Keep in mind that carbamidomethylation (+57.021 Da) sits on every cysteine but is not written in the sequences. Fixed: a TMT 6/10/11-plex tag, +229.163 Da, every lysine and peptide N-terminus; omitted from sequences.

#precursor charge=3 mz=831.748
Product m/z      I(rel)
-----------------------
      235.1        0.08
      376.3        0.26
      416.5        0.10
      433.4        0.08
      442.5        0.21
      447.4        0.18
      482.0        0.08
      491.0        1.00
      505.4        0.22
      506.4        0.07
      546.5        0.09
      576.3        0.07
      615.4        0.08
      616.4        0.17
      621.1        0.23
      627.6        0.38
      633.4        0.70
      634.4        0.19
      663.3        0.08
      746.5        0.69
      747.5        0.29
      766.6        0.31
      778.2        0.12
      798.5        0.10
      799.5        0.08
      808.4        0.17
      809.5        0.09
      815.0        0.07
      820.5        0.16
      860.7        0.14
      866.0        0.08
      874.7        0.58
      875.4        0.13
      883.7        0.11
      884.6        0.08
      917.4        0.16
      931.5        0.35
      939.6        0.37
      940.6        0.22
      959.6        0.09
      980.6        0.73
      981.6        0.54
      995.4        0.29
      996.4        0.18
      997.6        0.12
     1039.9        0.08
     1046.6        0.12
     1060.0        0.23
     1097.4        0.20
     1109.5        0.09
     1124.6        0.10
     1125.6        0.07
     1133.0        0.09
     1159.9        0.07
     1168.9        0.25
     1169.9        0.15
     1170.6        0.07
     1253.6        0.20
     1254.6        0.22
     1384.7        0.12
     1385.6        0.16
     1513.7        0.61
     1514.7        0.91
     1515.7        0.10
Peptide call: WCSYLGQEMEPHLQEK
Assignment confidence: confident
Modified residues: only the fixed ones
Elemental formula: C105[13C]8H171N25[15N]2O32S2
Cleavages seen: 13 of 15
Source protein: Ubiquitin carboxyl-terminal hydrolase 25 (USP25, Q9UHP3)
Location: 989-1004
Precursor neutral mass: 2492.222 Da
Stretches of unproven order: Y4-L5, G6-Q7
Ion assignments: y6++ = 491.0; y6 = 980.6; y3 = 633.4; y4 = 746.5; b10 = 1513.7; b12++ = 874.7; y6 13C = 981.6; b8++ = 627.6; b5 = 939.6; y4 13C = 747.5; b14++ = 995.4; y1 = 376.3; y8++ = 621.1; b5 13C = 940.6; y2 = 505.4; y5++ = 442.5; b8 = 1253.6; y3 13C = 634.4; y3-NH3 = 616.4; b4-H2O = 808.4; b9 = 1384.7; y11++ = 778.2; y5 = 883.7; b7 = 1124.6; y7 = 1109.5; b4-H2O 13C = 809.5; y14++ = 959.6; y3-H2O = 615.4; y15++ = 1039.9; y5 13C = 884.6; y5-H2O++ = 433.4; b3 = 663.3; b2 = 576.3; b7 13C = 1125.6; y2 13C = 506.4

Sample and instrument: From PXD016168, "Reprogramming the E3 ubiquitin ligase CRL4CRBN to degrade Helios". Sample species: Homo sapiens. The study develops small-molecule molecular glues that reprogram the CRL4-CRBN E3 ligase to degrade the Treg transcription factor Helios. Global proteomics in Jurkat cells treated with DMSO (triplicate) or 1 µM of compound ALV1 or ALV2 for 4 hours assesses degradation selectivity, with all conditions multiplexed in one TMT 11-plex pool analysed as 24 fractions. Recorded for this sample: run type: fraction series; strain: Jurkat; material: cells; health: T-cell acute lymphoblastic leukemia cell line; time: 4 hours; tmt channels: vehicle (DMSO) x3, ALV1 1 µM, ALV2 1 µM; fraction: 22. Digested with trypsin. The measurements used Orbitrap Fusion Lumos as the mass spectrometer and CID for fragmentation. Low-resolution MS/MS; allow 0.5 m/z on fragment masses.